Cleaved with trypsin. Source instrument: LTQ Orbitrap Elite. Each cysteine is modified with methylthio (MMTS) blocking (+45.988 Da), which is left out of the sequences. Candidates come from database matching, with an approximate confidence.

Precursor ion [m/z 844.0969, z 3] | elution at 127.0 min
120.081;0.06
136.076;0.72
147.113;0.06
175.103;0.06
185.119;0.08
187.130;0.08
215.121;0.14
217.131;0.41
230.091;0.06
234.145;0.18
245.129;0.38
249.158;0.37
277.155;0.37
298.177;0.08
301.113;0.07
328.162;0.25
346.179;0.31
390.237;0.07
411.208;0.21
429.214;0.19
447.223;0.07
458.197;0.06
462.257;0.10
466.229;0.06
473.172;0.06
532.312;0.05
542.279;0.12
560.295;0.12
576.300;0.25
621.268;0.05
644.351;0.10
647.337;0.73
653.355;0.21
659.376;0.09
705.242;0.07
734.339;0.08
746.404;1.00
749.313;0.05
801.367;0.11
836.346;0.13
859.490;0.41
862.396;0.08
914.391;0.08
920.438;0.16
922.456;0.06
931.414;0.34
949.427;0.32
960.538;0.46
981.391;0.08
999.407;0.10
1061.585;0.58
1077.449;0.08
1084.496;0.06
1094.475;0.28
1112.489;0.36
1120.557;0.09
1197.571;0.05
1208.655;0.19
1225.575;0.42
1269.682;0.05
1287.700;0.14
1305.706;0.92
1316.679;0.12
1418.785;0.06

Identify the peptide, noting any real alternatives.
IYIDNDQSYLPFTTLVANDLSK, 99%

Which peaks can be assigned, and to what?
y7 746.404, y12 1305.706, y6 647.337, Y immonium 136.076, y10 1061.585, y9 960.538, b10 1225.575, y8 859.490, internal PF 245.129, a2 249.158, b2 277.155, b9 1112.489, b8-H2O 931.414, b8 949.427, internal PFT 346.179, b9-H2O 1094.475, y5 576.300, y12²⁺ 653.355, y11 1208.655, y2 234.145, y12-H2O 1287.700, y12-H2O²⁺ 644.351, y4 462.257, internal PFTTLV 659.376, b7 862.396, b6 734.339, internal PFTT 447.223, b3 390.237, internal AND 301.113, a9 1084.496, y1 147.113, F immonium 120.081, y13 1418.785

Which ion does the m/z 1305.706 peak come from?
The ion y12 gives the peak at m/z 1305.706; it corresponds to the last 12 residues (PFTTLVANDLSK), charge 1+.

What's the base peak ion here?
mz=746.404; ion=y7; description=the last 7 residues (VANDLSK), charge 1+